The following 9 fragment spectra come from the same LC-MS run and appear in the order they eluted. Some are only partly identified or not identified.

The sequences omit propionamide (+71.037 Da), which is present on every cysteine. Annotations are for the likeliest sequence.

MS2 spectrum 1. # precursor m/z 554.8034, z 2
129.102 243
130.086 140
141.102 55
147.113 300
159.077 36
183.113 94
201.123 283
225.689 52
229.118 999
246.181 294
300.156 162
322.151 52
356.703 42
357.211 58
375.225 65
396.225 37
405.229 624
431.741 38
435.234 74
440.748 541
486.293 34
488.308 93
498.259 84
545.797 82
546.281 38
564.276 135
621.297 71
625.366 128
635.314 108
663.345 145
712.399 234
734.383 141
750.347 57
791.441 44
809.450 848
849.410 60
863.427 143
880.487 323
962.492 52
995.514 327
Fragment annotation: 147.11 -> y1, 246.18 -> y2, 375.23 -> y3, 488.31 -> y4, 625.37 -> y5, 712.40 -> y6, 356.70 -> y6²⁺, 809.45 -> y7, 405.23 -> y7²⁺, 880.49 -> y8, 440.75 -> y8²⁺, 995.51 -> y9, 498.26 -> y9²⁺, 229.12 -> b2, 300.16 -> b3, 621.30 -> b6, 734.38 -> b7, 863.43 -> b8, 962.49 -> b9, 129.10 -> y1-H2O, 130.09 -> y1-NH3, 357.21 -> y3-H2O, 791.44 -> y7-H2O, 396.23 -> y7-H2O²⁺, 431.74 -> y8-H2O²⁺, 201.12 -> a2, 545.80 -> precursor-H2O²⁺, 322.15 -> int PSH, 435.23 -> int PSHI, 564.28 -> int PSHIE, 663.35 -> int PSHIEV
Call: LDAPSHIEVK (secure)
Mods: none
Precursor mass error: -0.2 ppm
Source protein: Tenascin (Tnc, Q80YX1)
Residues: 803-812

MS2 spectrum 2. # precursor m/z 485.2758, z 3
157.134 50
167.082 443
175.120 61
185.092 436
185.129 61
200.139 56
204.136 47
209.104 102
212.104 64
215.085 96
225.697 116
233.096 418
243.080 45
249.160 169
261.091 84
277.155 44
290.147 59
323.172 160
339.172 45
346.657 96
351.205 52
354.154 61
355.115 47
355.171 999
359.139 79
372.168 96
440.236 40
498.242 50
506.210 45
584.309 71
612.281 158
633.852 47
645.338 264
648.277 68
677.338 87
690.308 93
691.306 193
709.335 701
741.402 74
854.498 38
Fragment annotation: 175.12 -> y1, 440.24 -> y3, 741.40 -> y6, 854.50 -> y7, 200.14 -> b2
Call: AKIESALTSLHQR (probable)
Mods: none
Precursor mass error: +0.5 ppm
Source protein: Neuronal pentraxin-1 (Nptx1, Q62443)
Residues: 199-211

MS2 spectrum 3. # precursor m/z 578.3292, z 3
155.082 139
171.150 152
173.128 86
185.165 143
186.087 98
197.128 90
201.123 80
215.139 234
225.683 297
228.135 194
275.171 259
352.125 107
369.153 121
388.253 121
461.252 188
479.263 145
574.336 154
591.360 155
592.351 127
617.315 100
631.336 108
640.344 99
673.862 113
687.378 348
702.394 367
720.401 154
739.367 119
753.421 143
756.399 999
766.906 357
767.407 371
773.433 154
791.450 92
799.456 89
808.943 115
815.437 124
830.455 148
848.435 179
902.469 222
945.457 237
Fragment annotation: 799.46 -> y7, 640.34 -> y11²⁺, 753.42 -> y13²⁺, 228.14 -> b2, 591.36 -> b5, 631.34 -> y11-H2O²⁺, 808.94 -> y14-NH3²⁺, 574.34 -> b5-NH3
Call: VQLLHTQNTSLIHTK (probable)
Mods: none
Precursor mass error: +1.5 ppm
Source protein: Myosin-3 (Myh3, P13541)
Residues: 1714-1728

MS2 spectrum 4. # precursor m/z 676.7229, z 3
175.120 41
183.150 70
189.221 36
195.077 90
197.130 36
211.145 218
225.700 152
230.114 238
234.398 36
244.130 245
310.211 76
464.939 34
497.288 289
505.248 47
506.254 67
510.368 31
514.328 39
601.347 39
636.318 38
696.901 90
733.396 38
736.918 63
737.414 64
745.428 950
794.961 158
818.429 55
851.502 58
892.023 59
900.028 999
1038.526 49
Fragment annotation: 175.12 -> y1, 696.90 -> y12²⁺, 745.43 -> y13²⁺, 794.96 -> y14²⁺, 851.50 -> y15²⁺, 900.03 -> y16²⁺, 230.11 -> b2, 736.92 -> y13-NH3²⁺, 183.15 -> int PL-CO, 197.13 -> int VP, 211.15 -> int PL, 310.21 -> int PLV, 737.41 -> y13-NH3²⁺ iso1
Call: TQPLVPPAAMKPQRPLQR (probable)
Mods: none
Precursor mass error: +0.3 ppm
Source protein: Olfactomedin-like protein 2B (Olfml2b, Q3V1G4)
Residues: 264-281

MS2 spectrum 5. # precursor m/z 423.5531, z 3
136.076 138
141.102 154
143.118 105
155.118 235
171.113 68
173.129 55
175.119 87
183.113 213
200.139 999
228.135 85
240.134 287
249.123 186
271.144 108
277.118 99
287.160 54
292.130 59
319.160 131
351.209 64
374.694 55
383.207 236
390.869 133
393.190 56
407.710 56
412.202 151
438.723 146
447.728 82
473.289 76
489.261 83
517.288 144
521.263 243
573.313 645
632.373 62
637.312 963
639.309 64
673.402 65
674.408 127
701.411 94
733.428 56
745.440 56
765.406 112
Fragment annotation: 175.12 -> y1, 393.19 -> y3, 637.31 -> y5, 319.16 -> y5²⁺, 765.41 -> y6, 383.21 -> y6²⁺, 447.73 -> y7²⁺, 521.26 -> y8²⁺, 228.14 -> b2, 573.31 -> y5-CH4SO, 287.16 -> y5-CH4SO²⁺, 701.41 -> y6-CH4SO, 351.21 -> y6-CH4SO²⁺, 374.69 -> y6-NH3²⁺, 438.72 -> y7-H2O²⁺, 489.26 -> y8-CH4SO²⁺, 200.14 -> a2, 249.12 -> int FE-CO, 277.12 -> int FE
Call: NIFEKPFM(ox)AR (secure)
Mods: oxidation on M8
Precursor mass error: -0.7 ppm
Source protein: Lactadherin (Mfge8, P21956)
Residues: 432-441

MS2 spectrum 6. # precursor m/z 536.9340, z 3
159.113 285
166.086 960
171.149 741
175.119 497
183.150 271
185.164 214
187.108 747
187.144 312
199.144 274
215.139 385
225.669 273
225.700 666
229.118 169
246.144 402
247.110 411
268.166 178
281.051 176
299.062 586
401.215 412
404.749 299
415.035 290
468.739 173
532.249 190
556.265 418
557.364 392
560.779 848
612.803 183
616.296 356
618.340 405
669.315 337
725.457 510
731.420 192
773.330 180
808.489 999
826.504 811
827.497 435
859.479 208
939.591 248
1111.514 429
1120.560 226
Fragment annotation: 175.12 -> y1, 401.22 -> y3, 532.25 -> y4, 669.32 -> y5, 468.74 -> y8²⁺, 1120.56 -> y10, 560.78 -> y10²⁺, 247.11 -> b2, 616.30 -> y11-H2O²⁺, 268.17 -> int GPI
Call: VM(ox)IEPSGPIHMPER (secure)
Mods: oxidation on M2
Precursor mass error: +0.1 ppm
Source protein: Nephronectin (Npnt, Q91V88)
Residues: 259-272

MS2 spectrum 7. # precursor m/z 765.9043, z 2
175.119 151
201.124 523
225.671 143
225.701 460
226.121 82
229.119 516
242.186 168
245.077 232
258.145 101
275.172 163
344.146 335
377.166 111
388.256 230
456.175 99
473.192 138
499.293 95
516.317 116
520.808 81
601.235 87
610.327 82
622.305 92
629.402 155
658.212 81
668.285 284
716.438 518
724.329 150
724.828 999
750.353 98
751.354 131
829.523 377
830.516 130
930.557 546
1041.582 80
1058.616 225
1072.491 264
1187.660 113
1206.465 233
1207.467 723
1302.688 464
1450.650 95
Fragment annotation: 275.17 -> y2, 388.26 -> y3, 516.32 -> y4, 629.40 -> y5, 716.44 -> y6, 829.52 -> y7, 930.56 -> y8, 1058.62 -> y9, 1187.66 -> y10, 1302.69 -> y11, 229.12 -> b2, 344.15 -> b3, 473.19 -> b4, 601.24 -> b5, 258.15 -> y2-NH3, 499.29 -> y4-NH3, 1041.58 -> y9-NH3, 520.81 -> y9-H2O²⁺, 201.12 -> a2, 245.08 -> int ED
Call: VEDEQTLSLQLQK (secure)
Mods: none
Precursor mass error: +0.2 ppm
Source protein: Myosin-3 (Myh3, P13541)
Residues: 1095-1107

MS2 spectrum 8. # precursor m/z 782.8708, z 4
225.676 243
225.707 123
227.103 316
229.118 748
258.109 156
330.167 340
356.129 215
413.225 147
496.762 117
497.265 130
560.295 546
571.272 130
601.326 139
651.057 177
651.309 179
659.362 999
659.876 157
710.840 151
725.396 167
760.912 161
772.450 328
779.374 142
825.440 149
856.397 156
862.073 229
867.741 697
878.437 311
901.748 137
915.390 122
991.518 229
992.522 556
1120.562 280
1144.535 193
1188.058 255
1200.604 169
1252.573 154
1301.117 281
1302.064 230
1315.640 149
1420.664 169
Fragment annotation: 413.23 -> y3, 560.30 -> y4, 659.36 -> y5, 772.45 -> y6, 1200.60 -> y10, 1315.64 -> y11, 1144.54 -> y20²⁺, 1188.06 -> y21²⁺, 1252.57 -> y22²⁺, 1301.12 -> y23²⁺, 867.74 -> y23³⁺, 229.12 -> b2, 330.17 -> b3, 227.10 -> int PE, 258.11 -> int QE
Call: DLTPTPESSGSFQEHTVDGENQIVFTHR (probable)
Mods: none
Precursor mass error: +1.9 ppm
Source protein: Tenascin (Tnc, Q80YX1)
Residues: 76-103

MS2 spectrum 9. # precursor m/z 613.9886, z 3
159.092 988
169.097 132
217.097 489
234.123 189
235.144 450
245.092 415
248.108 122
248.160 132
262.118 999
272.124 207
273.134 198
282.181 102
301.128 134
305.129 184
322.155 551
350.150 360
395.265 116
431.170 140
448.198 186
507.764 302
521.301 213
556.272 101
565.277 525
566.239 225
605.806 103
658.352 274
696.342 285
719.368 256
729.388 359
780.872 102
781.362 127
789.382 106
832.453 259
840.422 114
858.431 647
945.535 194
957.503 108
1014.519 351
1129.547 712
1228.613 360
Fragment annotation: 729.39 -> y6, 1129.55 -> y10, 565.28 -> y10²⁺, 1014.52 -> b9, 507.76 -> b9²⁺
Call: VRPTKEDTSPRPAEEK (uncertain)

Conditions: Organism: Mus musculus. The peptides come from proteins digested with trypsin. Acquired on Orbitrap Exploris 240 with HCD.